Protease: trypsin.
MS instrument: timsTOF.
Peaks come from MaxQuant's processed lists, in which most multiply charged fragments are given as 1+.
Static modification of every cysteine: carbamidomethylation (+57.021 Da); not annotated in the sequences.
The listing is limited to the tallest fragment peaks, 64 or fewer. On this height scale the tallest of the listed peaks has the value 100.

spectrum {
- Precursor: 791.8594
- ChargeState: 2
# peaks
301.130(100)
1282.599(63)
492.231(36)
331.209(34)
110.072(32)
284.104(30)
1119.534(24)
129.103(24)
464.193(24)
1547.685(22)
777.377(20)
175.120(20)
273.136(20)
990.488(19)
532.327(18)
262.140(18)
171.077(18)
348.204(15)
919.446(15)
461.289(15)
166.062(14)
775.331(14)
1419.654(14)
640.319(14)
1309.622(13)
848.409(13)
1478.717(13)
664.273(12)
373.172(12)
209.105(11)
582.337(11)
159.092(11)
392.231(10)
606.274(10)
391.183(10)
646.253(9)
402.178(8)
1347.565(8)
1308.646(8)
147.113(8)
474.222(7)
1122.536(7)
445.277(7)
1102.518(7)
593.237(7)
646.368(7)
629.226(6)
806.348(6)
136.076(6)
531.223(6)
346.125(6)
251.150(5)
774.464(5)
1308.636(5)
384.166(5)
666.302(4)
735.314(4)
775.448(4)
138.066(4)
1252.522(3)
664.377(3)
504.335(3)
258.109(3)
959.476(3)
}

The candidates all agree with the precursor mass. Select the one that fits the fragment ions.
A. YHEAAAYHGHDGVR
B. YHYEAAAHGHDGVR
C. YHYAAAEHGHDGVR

Option B, YHYEAAAHGHDGVR.

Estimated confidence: 0.99
Ion assignments:
* 110.072 = immonium H
* 136.076 = immonium Y
* 175.120 = y1
* 209.105 = internal AH
* 273.136 = a2
* 301.130 = b2
* 331.209 = y3
* 464.193 = b3
* 593.237 = b4
* 640.319 = y6
* 664.273 = b5
* 735.314 = b6
* 777.377 = y7
* 806.348 = b7
* 848.409 = y8
* 919.446 = y9
* 990.488 = y10
* 1119.534 = y11
* 1252.522 = b11
* 1282.599 = y12
* 1419.654 = y13